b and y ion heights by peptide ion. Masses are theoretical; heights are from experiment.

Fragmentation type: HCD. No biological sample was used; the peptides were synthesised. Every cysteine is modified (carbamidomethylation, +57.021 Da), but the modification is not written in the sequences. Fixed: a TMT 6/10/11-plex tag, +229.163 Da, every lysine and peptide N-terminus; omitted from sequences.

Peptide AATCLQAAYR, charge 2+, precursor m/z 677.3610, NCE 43
175.1190: 1000 y1
301.2073: 540 b1
338.1823: 140 y2
372.2444: 320 b2
409.2194: 100 y3
473.2921: 340 b3
480.2565: 150 y4
608.3151: 110 y5
633.3228: 970 b4
721.3992: 90 y6
746.4068: 350 b5
874.4654: 250 b6
881.4298: 80 y7
945.5025: 120 b7
982.4775: 80 y8
1016.5396: 50 b8
1053.5146: 130 y9

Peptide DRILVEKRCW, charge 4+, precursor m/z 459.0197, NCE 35
251.1528: 1000 b2^2
345.1971: 600 b1
413.7710: 200 b5^2
438.2833: 400 b7^3
439.7470: 800 y4^2
478.2923: 400 b6^2
490.3170: 200 b8^3
496.9605: 800 y9^3
504.2683: 400 y5^2
553.8026: 800 y6^2
610.3446: 600 y7^2
666.8866: 400 y8^2

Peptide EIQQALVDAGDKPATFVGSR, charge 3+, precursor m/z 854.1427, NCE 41
175.1190: 270 y1
262.1510: 40 y2
319.1725: 120 y3
359.2128: 1000 b1
418.2408: 80 y4
472.2969: 460 b2
565.3093: 90 y5
596.3560: 530 y9^2
600.3555: 510 b3
653.8694: 20 y10^2
666.3569: 70 y6
682.3802: 40 y11^2
717.8987: 230 y12^2
728.4140: 430 b4
737.3940: 50 y7
775.4122: 30 y13^2
799.4511: 420 b5
824.9464: 20 y14^2
834.4468: 340 y8
863.9906: 30 b12^2
881.4885: 20 y15^2
912.5352: 190 b6
917.0070: 20 y16^2
998.5594: 10 b15^2
1011.6036: 60 b7
1126.6306: 90 b8
1191.7047: 140 y9
1197.6677: 10 b9
1306.7317: 10 y10
1363.7532: 30 y11
1369.7161: 40 b11
1434.7903: 60 y12
1549.8171: 40 y13
1648.8856: 20 y14

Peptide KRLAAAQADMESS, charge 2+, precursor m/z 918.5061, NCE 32
193.0819: 10 y2
535.3660: 20 b6^2
587.4281: 20 b1
599.3953: 100 b7^2
634.9138: 70 b8^2
692.4272: 1000 b9^2
743.5292: 20 b2
757.9475: 150 b10^2
822.4688: 440 b11^2
865.9848: 150 b12^2
927.6504: 20 b4
1069.7246: 20 b6
1197.7832: 10 b7
1383.8473: 30 b9

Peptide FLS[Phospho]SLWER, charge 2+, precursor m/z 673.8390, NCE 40
175.1190: 1000 y1
304.1616: 100 y2
377.2386: 320 b1
490.2408: 110 y3
490.3227: 130 b2
603.3250: 50 y4
690.3569: 120 y5

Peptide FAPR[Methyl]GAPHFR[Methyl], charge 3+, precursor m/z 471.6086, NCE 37
189.1346: 1000 y1
237.1346: 100 y3^2
285.6610: 160 y4^2
336.2030: 150 y2
358.2263: 90 b4^2
377.2386: 200 b1
386.7370: 30 b5^2
422.2556: 280 b6^2
448.2757: 500 b2
470.7820: 140 b7^2
473.2619: 100 y3
518.7936: 70 y9^2
539.3114: 510 b8^2
570.3147: 310 y4
612.8456: 80 b9^2
641.3518: 70 y5
698.3733: 240 y6

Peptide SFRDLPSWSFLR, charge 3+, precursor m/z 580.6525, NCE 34
175.1190: 552 y1
288.2030: 31 y2
310.6895: 135 b3^2
317.2022: 21 b1
354.6950: 10 y5^2
368.2030: 1000 b4^2
424.7450: 177 b5^2
435.2714: 42 y3
446.7374: 240 y7^2
464.2707: 42 b2
473.2714: 42 b6^2
516.7874: 83 b7^2
522.3035: 167 y4
609.8271: 135 b8^2
638.8435: 21 y10^2
653.3431: 417 b9^2
708.3828: 135 y5
712.3777: 42 y11^2
726.8773: 448 b10^2
735.3987: 21 b4
783.4193: 260 b11^2
795.4148: 177 y6
848.4828: 21 b5
892.4676: 312 y7
1005.5516: 156 y8
1120.5786: 31 y9

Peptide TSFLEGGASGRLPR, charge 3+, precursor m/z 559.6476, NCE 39
175.1190: 390 y1
271.1821: 30 y4^2
272.1717: 290 y2
299.6928: 60 y5^2
331.2179: 140 b1
343.2088: 60 y6^2
378.7274: 40 y7^2
385.2558: 170 y3
407.2381: 60 y8^2
418.2499: 320 b2
435.7488: 1000 y9^2
500.2701: 80 y10^2
556.8122: 80 y11^2
565.3184: 700 b3
598.3784: 20 y5
630.3464: 60 y12^2
646.8434: 110 b11^2
673.8624: 150 y13^2
678.4024: 300 b4
685.4104: 20 y6
703.3855: 20 b12^2
751.9119: 80 b13^2
807.4450: 120 b5
864.4664: 30 b6
870.4904: 50 y9
921.4879: 70 b7
992.5250: 20 b8
999.5330: 30 y10

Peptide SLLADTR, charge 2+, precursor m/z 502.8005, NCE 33
175.1190: 150 y1
276.1666: 1000 y2
317.2022: 70 b1
391.1936: 10 y3
430.2863: 90 b2
462.2307: 20 y4
543.3704: 110 b3
575.3148: 30 y5
614.4075: 80 b4
688.3988: 30 y6
729.4344: 540 b5
830.4821: 30 b6

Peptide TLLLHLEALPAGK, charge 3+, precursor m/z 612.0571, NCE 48
301.1972: 30 y4^2
331.2179: 140 b1
376.2757: 90 y1
404.2681: 420 b5^2
433.2972: 250 y2
444.3019: 400 b2
460.8102: 60 b6^2
504.3343: 230 y3
514.3211: 20 y8^2
525.3315: 70 b7^2
557.3860: 880 b3
560.8500: 10 b8^2
601.3871: 460 y4
670.4701: 1000 b4
714.4711: 20 y5
785.5082: 10 y6
807.5290: 60 b5